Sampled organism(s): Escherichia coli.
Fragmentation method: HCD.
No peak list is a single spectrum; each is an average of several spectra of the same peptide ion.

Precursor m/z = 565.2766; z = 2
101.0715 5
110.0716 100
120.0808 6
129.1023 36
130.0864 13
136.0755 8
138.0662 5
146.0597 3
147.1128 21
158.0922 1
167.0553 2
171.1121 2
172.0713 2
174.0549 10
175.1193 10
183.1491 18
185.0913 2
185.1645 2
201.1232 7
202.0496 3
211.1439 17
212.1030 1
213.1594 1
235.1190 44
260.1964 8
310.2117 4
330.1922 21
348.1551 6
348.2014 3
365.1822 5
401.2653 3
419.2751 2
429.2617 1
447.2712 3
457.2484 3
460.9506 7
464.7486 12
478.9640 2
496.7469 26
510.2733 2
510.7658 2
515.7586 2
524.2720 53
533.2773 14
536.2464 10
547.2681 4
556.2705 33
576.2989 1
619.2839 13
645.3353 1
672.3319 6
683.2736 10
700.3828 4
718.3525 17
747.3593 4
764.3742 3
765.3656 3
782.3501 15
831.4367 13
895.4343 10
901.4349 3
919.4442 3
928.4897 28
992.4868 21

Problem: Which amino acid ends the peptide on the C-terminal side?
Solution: K, that is, lysine.

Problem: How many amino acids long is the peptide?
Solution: Number of residues: 9.

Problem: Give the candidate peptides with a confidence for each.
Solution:
1. HPLVM(ox)GNW(diox)K (99%)

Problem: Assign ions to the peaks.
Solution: 147.1128: y1, 365.1822: y2, 536.2464: y4, 782.3501: y6, 895.4343: y7, 992.4868: y8, 496.7469: y8++, 235.1190: b2, 348.2014: b3, 447.2712: b4, 765.3656: b7, 129.1023: y1-H2O, 130.0864: y1-NH3, 348.1551: y2-NH3, 619.2839: y5-CH4SO, 718.3525: y6-CH4SO, 831.4367: y7-CH4SO, 928.4897: y8-CH4SO, 464.7486: y8-CH4SO++, 330.1922: b3-H2O, 429.2617: b4-H2O, 576.2989: b5-H2O, 747.3593: b7-H2O, 919.4442: b8-CH4SO, 419.2751: a4, 533.2773: precursor-CH4SO++, 556.2705: precursor-H2O++, 172.0713: internal GN, 183.1491: internal PL-CO, 185.1645: internal LV-CO, 211.1439: internal PL, 213.1594: internal LV, 310.2117: internal PLV, 457.2484: internal PLVM(ox), 110.0716: imm H

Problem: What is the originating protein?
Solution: Triosephosphate isomerase (tpiA, P0A858), residues 3 to 11.

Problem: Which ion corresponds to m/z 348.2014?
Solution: Peak at m/z 348.2014, assigned b3: the first 3 residues (HPL), charge 1+.

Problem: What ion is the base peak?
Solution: m/z 110.0716 is due to imm H, that is, the immonium ion of histidine.